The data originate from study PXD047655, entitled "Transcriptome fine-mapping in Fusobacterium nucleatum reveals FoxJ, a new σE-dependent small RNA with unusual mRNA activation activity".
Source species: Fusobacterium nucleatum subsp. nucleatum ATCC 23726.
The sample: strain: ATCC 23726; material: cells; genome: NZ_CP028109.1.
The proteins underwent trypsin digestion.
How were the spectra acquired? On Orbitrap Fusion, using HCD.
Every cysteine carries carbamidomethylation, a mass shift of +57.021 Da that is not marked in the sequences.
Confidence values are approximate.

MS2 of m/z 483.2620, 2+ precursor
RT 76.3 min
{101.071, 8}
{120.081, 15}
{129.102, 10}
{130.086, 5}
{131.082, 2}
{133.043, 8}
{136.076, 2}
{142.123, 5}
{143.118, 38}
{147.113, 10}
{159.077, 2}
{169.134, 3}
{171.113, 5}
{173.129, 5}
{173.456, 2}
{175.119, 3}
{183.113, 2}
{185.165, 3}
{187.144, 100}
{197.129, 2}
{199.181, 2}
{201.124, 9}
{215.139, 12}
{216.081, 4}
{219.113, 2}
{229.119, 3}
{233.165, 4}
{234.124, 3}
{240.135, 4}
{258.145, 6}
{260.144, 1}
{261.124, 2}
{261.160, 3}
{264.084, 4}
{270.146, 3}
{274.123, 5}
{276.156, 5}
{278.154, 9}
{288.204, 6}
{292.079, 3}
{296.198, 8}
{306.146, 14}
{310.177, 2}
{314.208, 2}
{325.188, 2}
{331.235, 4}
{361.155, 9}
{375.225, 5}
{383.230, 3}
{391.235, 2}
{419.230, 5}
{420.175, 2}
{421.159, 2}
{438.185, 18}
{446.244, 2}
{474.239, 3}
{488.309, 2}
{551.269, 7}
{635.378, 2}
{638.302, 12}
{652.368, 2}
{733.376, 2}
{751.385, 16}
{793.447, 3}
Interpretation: TILSLCMK
Match confidence: secure, 99%
PTMs: only the fixed ones; Formula: C41H76N10O12S2; Error: +0.9 ppm; Bond coverage: 6 of 7; Protein: 3-oxoacyl-(Acyl carrier protein) synthase III (fabH2, D5RCS7); Position in protein: 204-211; Organism: Fusobacterium nucleatum; Order not shown by the fragments: T1-I2
Peaks accounted for:
129.10	y1-H2O
130.09	y1-NH3
133.04	imm(C(cam))
147.11	y1
173.13	internal LS-CO
183.11	internal LS-H2O
187.14	a2
197.13	b2-H2O
201.12	internal LS
215.14	b2
260.14	y2-H2O
261.12	y2-NH3
264.08	internal CM-CO
274.12	internal LC
278.15	y2
292.08	internal CM
296.20	internal ILS-H2O
314.21	internal ILS
361.16	internal SLC
420.18	y3-H2O
421.16	y3-NH3
438.19	y3
474.24	internal LSLC
551.27	y4
638.30	y5
733.38	y6-H2O
751.39	y6
Apparently also in the isolation window: GISAFIVEK (2+, m/z 482.28): b2 171.11, b3 258.15, y2 276.16, y3 375.23, y4 488.31, y5 635.38, y7 793.45